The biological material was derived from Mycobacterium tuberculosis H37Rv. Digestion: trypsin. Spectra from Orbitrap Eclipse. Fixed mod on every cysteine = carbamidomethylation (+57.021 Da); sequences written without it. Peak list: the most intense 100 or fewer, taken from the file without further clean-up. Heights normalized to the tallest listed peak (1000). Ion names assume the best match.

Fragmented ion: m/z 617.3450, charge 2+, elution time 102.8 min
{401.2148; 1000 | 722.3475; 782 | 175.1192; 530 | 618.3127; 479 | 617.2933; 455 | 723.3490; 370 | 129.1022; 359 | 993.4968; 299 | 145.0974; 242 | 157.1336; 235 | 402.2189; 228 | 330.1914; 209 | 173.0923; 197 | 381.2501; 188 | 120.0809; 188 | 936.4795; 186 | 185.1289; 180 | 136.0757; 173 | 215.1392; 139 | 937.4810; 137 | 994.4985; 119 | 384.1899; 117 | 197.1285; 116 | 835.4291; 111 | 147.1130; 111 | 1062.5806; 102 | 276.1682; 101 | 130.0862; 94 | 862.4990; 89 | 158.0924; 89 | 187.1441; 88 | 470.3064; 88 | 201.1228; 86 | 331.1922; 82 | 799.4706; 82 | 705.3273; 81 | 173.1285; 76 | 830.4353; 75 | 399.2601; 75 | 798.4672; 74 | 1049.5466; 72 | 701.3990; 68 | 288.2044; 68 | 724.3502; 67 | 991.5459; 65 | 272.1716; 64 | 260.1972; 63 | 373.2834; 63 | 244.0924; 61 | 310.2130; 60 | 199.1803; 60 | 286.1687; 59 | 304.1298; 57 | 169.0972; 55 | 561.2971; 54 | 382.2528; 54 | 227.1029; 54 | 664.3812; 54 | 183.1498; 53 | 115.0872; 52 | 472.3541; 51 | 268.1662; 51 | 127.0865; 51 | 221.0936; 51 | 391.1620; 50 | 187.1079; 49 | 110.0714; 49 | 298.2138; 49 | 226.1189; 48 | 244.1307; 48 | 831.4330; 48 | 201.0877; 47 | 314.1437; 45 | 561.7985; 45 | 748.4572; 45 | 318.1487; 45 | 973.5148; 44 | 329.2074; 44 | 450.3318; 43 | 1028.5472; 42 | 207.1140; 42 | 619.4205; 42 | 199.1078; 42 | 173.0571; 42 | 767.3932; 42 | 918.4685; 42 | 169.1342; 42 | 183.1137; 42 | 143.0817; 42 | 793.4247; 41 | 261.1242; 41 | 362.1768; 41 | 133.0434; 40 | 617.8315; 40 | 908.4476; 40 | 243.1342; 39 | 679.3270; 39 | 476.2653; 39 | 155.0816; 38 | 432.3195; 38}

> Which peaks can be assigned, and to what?
175.1192 y1 | 276.1682 y2 | 722.3475 y6 | 835.4291 y7 | 936.4795 y8 | 185.1289 b2 | 298.2138 b3 | 399.2601 b4 | 158.0924 y1-NH3 | 705.3273 y6-NH3 | 918.4685 y8-H2O | 381.2501 b4-H2O | 157.1336 a2 | 136.0757 Imm-Y | 382.2528 b4-H2O isotope | 723.3490 y6 isotope | 724.3502 y6 2nd isotope | 937.4810 y8 isotope

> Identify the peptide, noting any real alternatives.
1) ALLTIPYGETR (prob. 99%)

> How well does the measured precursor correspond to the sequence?
That is an error of -0.8 ppm, since the calculated m/z is 617.3455.

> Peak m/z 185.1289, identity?
m/z 185.1289: b2, the first 2 residues (AL), charge 1+.

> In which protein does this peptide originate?
Methylated-DNA--protein-cysteine methyltransferase (ogt, P9WJW5), residues 83 to 93.